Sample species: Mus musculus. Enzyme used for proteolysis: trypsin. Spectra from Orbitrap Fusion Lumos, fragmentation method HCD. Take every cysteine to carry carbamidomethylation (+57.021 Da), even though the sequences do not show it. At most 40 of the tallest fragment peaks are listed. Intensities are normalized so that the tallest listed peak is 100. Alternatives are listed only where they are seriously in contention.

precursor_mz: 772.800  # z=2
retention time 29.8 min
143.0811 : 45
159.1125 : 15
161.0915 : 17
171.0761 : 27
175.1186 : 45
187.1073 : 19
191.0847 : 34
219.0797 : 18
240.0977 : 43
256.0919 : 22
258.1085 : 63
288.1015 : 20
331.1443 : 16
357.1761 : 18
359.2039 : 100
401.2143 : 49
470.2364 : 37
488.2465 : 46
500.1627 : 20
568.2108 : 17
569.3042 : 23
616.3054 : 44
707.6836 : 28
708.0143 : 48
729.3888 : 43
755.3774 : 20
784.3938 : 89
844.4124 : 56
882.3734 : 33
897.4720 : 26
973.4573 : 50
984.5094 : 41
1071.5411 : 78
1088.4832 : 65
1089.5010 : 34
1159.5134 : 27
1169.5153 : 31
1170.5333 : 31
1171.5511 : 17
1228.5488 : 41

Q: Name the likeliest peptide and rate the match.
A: SMS[+79.9663]ADEDLQEPSR, 98%

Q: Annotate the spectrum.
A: 175.1186: y1 | 191.0847: a2 | 219.0797: b2 | 240.0977: int(QE-H2O) | 258.1085: int(QE) | 288.1015: b3-H3PO4 | 357.1761: int(DLQ) | 359.2039: y3 | 470.2364: y4-H2O | 488.2465: y4 | 616.3054: y5 | 729.3888: y6 | 844.4124: y7 | 973.4573: y8 | 1088.4832: y9 | 1159.5134: y10 | 1228.5488: y11-H3PO4